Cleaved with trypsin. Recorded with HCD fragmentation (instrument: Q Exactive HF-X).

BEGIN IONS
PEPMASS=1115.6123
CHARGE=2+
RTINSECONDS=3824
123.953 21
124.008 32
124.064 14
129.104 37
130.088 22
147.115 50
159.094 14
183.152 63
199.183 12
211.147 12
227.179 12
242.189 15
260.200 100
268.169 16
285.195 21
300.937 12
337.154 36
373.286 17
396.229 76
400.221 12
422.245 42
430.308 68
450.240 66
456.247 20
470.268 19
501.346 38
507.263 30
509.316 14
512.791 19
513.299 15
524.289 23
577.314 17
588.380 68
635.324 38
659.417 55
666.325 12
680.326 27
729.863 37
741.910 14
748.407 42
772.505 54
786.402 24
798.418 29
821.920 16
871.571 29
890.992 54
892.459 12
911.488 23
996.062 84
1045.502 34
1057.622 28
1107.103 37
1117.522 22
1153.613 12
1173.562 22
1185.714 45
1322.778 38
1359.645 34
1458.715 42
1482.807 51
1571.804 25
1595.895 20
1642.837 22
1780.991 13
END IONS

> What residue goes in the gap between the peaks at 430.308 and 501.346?
A gap of 71.038 fits alanine (A), residue mass 71.037.

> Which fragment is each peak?
147.115 y1 +K, 260.200 y2 +L, 373.286 y3 +I, 430.308 y4 +G, 501.346 y5 +A, 588.380 y6 +S, 659.417 y7 +A, 772.505 y8 +L, 871.571 y9 +V, 1185.714 y12 +AGW, 1322.778 y13 +H, 1482.807 y14 +C[+57.0215], 741.910 y14²⁺, 1595.895 y15 +I, 1780.991 y17 +GQ, 890.992 y17²⁺, 996.062 y19²⁺ +PI, 337.154 b3 +[-17.0265]-QQP, 450.240 b4 +I, 507.263 b5 +G, 635.324 b6 +Q, 748.407 b7 +I, 1045.502 b9 +C[+57.0215]H, 1173.562 b11 +AG, 1359.645 b12 +W, 680.326 b12²⁺, 1458.715 b13 +V, 729.863 b13²⁺, 1571.804 b14 +L, 786.402 b14²⁺, 1642.837 b15 +A, 821.920 b15²⁺, 129.104 y1-H2O, 130.088 y1-NH3, 242.189 y2-H2O, 422.245 a4, 1107.103 precursor-NH3²⁺, 183.152 int. PI-CO, 199.183 int. IL-CO, 211.147 int. PI, 227.179 int. IL, 268.169 int. PIG, 396.229 int. QPIG, 509.316 int. PIGQI, 159.094 immonium W

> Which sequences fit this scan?
* [-17.0265]-QQPIGQIC[+57.0215]HAGWVLASAGILK: firm, 99%